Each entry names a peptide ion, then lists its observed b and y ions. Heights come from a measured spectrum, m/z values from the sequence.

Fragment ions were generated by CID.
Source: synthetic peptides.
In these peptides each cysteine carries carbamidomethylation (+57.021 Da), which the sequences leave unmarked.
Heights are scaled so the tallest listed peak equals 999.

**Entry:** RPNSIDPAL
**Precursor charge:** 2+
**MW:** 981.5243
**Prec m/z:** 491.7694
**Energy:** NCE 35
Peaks
productMz: 851.437; int: 529; id: b8
productMz: 780.400; int: 60; id: b7
productMz: 729.378; int: 40; id: y7
productMz: 683.347; int: 869; id: b6
productMz: 568.320; int: 180; id: b5
productMz: 455.236; int: 30; id: b4
productMz: 426.222; int: 999; id: b8^2+
productMz: 415.219; int: 150; id: y4
productMz: 390.704; int: 679; id: b7^2+
productMz: 368.204; int: 10; id: b3
productMz: 342.177; int: 20; id: b6^2+
productMz: 300.192; int: 559; id: y3
productMz: 284.664; int: 20; id: b5^2+
productMz: 254.161; int: 60; id: b2
productMz: 203.139; int: 30; id: y2
$$$$

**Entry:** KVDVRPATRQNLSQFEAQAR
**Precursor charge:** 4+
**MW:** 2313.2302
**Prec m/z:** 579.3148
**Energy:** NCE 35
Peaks
productMz: 870.979; int: 20; id: b15^2+
productMz: 858.942; int: 40; id: y15^2+
productMz: 849.421; int: 10; id: y7
productMz: 797.445; int: 60; id: b14^2+
productMz: 774.898; int: 10; id: y13^2+
productMz: 733.415; int: 60; id: b13^2+
productMz: 729.386; int: 679; id: y19^3+
productMz: 724.374; int: 60; id: y12^2+
productMz: 721.363; int: 60; id: y6
productMz: 714.047; int: 10; id: b19^3+
productMz: 696.363; int: 340; id: y18^3+
productMz: 690.368; int: 50; id: b18^3+
productMz: 689.899; int: 10; id: b12^2+
productMz: 658.021; int: 999; id: y17^3+
productMz: 647.682; int: 10; id: b17^3+
productMz: 646.323; int: 10; id: y11^2+
productMz: 624.998; int: 30; id: y16^3+
productMz: 624.003; int: 50; id: b16^3+
productMz: 574.294; int: 10; id: y5
productMz: 531.966; int: 60; id: b14^3+
productMz: 516.934; int: 20; id: y13^3+
productMz: 489.279; int: 20; id: b13^3+
productMz: 483.252; int: 20; id: y12^3+
productMz: 445.252; int: 90; id: y4
productMz: 374.215; int: 20; id: y3
productMz: 343.198; int: 60; id: b3
$$$$

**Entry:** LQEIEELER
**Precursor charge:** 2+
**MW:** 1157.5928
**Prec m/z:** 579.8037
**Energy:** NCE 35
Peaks
productMz: 984.488; int: 30; id: b8
productMz: 917.457; int: 999; id: y7
productMz: 855.446; int: 30; id: b7
productMz: 788.415; int: 320; id: y6
productMz: 742.362; int: 30; id: b6
productMz: 675.331; int: 330; id: y5
productMz: 613.319; int: 40; id: b5
productMz: 546.288; int: 110; id: y4
productMz: 523.262; int: 90; id: y8^2+
productMz: 484.277; int: 100; id: b4
productMz: 417.246; int: 60; id: y3
productMz: 371.193; int: 180; id: b3
productMz: 304.162; int: 60; id: y2
productMz: 242.150; int: 280; id: b2
productMz: 175.119; int: 10; id: y1
$$$$